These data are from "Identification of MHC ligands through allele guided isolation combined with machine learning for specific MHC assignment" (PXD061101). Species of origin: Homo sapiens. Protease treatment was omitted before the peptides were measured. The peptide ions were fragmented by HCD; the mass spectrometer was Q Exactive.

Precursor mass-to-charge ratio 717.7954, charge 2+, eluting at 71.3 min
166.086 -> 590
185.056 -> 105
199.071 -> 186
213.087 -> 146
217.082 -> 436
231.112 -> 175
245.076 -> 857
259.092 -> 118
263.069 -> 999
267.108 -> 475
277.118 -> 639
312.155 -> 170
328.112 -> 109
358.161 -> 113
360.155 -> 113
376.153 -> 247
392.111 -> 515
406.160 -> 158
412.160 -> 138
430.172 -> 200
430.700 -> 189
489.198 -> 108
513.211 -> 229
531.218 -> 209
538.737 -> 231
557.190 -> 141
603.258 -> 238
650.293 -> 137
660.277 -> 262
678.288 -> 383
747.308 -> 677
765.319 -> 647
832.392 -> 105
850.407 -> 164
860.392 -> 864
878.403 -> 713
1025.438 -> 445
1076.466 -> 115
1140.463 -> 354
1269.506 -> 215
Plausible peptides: {"HEYTFSIM(+15.99)DEF": "99%"}
Mods: oxidation on M8
Formula: C65H87N13O22S
Precursor error: -3.3 ppm
Explained intensity: 84%
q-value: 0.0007
Taxon: Homo sapiens
Measured neutral mass: 1433.576 Da
Labelled peaks:
166.086 → y(1)
217.082 → internal DE-28
245.076 → internal DE
263.069 → internal M(+15.99)D
267.108 → b(2)
277.118 → y(2)-18
376.153 → internal IM(+15.99)D
392.111 → internal M(+15.99)DE
412.160 → b(3)-18
430.172 → b(3)
430.700 → b(7)-18^2
513.211 → b(4)-18
531.218 → b(4)
557.190 → y(4)
650.293 → a(5)
660.277 → b(5)-18
678.288 → b(5)
747.308 → b(6)-18
765.319 → b(6)
850.407 → a(7)
860.392 → b(7)-18
878.403 → b(7)
1025.438 → b(8)
1076.466 → b(9)-64
1140.463 → b(9)
1269.506 → b(10)